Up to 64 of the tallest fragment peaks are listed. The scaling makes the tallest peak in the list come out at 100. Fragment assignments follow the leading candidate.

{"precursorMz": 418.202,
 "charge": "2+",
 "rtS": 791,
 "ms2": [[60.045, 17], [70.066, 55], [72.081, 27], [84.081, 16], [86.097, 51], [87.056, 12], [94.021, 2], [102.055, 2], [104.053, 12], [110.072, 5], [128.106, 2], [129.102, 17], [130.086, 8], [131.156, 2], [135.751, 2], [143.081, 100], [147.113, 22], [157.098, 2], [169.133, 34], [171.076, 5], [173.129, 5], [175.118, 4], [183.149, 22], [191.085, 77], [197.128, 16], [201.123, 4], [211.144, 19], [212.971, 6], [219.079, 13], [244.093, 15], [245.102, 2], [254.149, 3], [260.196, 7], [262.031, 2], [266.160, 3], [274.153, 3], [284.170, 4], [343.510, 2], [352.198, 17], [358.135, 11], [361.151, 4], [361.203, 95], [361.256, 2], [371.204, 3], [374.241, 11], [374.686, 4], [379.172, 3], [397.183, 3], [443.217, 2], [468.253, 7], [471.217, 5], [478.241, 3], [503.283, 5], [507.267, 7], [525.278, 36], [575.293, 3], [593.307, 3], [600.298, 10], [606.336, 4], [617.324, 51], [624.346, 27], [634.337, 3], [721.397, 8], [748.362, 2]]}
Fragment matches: y1 +K (147.113), y2 +L (260.196), y3 +N (374.241), y4 +E (503.283), y5 +N (617.324), y6 +M (748.362), y6^2 (374.686), b2 +SM (219.079), y1-H2O (129.102), y1-NH3 (130.086), y5-NH3 (600.298), a1 (60.045), a2 (191.085), int NEN (358.135), int NENL (471.217), immonium K-NH3 (84.081), immonium L/I (86.097), immonium N (87.056), immonium E (102.055), immonium M (104.053)
Putative IDs:
* SMNENLK: 0.99
Chemical formula: C33H58N10O13S
Theoretical neutral mass: 834.3906 Da
Matched intensity: 38%
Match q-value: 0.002
Taxon: Bos taurus
Residues the ladder does not order: none

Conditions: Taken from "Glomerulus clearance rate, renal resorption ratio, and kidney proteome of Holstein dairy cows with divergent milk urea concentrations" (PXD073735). The sample originates from Bos taurus. The sample: strain: German Holstein; material: kidney cortex and medulla; medium: total mixed ration, 15% crude protein. Digest: trypsin. Data acquired on Q Exactive HF.